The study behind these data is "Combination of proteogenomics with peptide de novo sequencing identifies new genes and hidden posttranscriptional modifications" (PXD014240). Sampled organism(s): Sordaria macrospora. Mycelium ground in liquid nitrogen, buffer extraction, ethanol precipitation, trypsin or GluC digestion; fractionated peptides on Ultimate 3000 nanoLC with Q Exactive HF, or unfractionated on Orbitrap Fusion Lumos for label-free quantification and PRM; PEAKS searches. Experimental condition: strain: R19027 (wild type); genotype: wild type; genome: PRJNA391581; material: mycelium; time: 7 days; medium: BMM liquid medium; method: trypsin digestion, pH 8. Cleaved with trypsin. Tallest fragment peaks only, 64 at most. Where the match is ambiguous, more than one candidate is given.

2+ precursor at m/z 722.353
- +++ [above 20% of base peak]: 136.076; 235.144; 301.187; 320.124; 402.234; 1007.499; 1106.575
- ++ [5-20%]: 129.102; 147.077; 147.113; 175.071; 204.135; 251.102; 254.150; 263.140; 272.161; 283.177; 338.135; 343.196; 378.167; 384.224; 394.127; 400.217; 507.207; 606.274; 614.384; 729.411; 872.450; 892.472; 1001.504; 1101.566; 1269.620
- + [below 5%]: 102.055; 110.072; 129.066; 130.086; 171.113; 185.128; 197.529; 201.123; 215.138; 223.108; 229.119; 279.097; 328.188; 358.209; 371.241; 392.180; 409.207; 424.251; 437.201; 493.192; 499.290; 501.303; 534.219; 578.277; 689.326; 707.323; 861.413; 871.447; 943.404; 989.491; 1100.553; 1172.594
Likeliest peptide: SSYVDYDLVTPGK
Confidence: confident
Monoisotopic mass: 1442.6929 Da
Explained intensity: 81%
Species: Sordaria macrospora
Precursor neutral mass: 1442.691 Da
Residues the ladder does not order: none
Assignments: y1 +K (147.113), y2 +G (204.135), y3 +P (301.187), y4 +T (402.234), y5 +V (501.303), y6 +L (614.384), y7 +D (729.411), y8 +Y (892.472), y9 +D (1007.499), y10 +V (1106.575), y11 +Y (1269.620), b2 +SS (175.071), b3 +Y (338.135), b4 +V (437.201), b8 (943.404), y1-H2O (129.102), y1-NH3 (130.086), y3-H2O (283.177), y4-H2O (384.224), y9-H2O (989.491), b3-H2O (320.124), b5-H2O (534.219), a2 (147.077), a4 (409.207), internal VT (201.123), internal SY-CO (223.108), internal DL (229.119), internal YV-CO (235.144), internal SY (251.102), internal YV (263.140), internal DY (279.097), internal DLV (328.188), internal YVD (378.167), internal YDL (392.180), internal DYD (394.127), internal VDYD (493.192), internal DYDL (507.207), Y immonium (136.076)